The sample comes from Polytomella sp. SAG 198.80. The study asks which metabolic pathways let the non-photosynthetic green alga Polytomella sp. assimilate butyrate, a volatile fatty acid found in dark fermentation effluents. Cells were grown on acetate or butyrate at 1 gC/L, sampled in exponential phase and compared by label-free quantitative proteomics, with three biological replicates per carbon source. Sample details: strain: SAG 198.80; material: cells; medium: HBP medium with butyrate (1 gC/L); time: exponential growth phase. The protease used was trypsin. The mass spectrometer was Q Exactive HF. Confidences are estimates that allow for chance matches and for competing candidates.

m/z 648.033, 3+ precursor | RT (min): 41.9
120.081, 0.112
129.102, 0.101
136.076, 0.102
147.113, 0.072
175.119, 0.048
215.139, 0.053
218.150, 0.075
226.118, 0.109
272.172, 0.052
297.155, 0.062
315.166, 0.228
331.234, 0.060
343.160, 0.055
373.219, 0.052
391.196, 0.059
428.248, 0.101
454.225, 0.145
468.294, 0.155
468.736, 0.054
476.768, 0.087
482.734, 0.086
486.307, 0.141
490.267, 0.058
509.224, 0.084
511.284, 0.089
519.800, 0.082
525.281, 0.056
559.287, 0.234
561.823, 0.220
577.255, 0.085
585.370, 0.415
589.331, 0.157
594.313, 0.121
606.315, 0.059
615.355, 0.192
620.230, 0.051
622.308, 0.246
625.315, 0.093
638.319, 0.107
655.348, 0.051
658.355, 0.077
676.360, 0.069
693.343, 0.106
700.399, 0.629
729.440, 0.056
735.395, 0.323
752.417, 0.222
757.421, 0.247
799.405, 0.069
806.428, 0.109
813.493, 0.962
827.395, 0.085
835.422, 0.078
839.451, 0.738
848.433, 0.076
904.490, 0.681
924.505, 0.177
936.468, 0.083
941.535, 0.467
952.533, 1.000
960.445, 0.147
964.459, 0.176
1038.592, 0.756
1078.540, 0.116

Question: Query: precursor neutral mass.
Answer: That works out to 1941.077 Da: (m/z − 1.00728) × 3.

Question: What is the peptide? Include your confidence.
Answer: {"VFVKDPAFPQLDVITPR": "99%"}

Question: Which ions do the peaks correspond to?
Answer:
120.081 → Imm-F
175.119 → y1
215.139 → int(IT)
226.118 → int(PQ)
272.172 → y2
373.219 → y3
468.294 → y4-H2O
486.307 → y4
490.267 → int(FVKD)
511.284 → y9-NH3(2+)
519.800 → y9(2+)
585.370 → y5
589.331 → b5
700.399 → y6
757.421 → b7
904.490 → b8
924.505 → y8-NH3
941.535 → y8
1038.592 → y9